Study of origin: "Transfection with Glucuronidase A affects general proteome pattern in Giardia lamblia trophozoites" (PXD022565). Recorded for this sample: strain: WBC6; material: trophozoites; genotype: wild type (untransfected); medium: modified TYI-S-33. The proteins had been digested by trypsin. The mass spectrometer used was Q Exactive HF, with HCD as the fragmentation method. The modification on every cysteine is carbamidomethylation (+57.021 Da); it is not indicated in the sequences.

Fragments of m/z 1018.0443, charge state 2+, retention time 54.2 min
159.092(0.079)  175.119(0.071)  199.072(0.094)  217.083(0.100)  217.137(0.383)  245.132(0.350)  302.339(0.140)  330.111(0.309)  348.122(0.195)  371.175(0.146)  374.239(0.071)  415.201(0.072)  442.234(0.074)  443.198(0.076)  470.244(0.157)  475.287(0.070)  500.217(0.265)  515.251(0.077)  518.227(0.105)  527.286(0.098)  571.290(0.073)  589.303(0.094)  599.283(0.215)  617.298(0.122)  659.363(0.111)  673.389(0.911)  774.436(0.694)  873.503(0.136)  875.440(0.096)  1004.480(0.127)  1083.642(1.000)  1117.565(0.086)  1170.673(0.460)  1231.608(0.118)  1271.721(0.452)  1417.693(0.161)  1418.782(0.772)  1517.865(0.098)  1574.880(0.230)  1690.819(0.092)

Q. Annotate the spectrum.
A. 374.239 y3+ +NIK | 475.287 y4+ +T | 673.389 y6+ +PT | 774.436 y7+ +T | 873.503 y8+ +V | 1083.642 y10+ +PL | 1170.673 y11+ +S | 1271.721 y12+ +T | 1418.782 y13+ +F | 1517.865 y14+ +V | 1574.880 y15+ +G | 217.083 b2+ +ES | 348.122 b3+ +M | 518.227 b5+ +LG | 617.298 b6+ +V | 199.072 b2-H2O+ | 330.111 b3-H2O+ | 443.198 b4-H2O+ | 500.217 b5-H2O+ | 599.283 b6-H2O+ | 589.303 a6+ | 217.137 ML-CO internal | 245.132 ML internal | 527.286 PTTNI internal

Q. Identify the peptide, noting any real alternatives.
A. ESMLGVFTSPLVTPTTNIK
Confidence: 99%

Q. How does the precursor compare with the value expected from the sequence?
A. The error is +1.6 ppm relative to the theoretical m/z of 1018.0426.

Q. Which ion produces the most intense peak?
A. You are looking at y10+ at m/z 1083.642, which corresponds to the last 10 residues (PLVTPTTNIK), charge 1+.

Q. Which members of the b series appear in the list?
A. b2, b3, b5 and b6.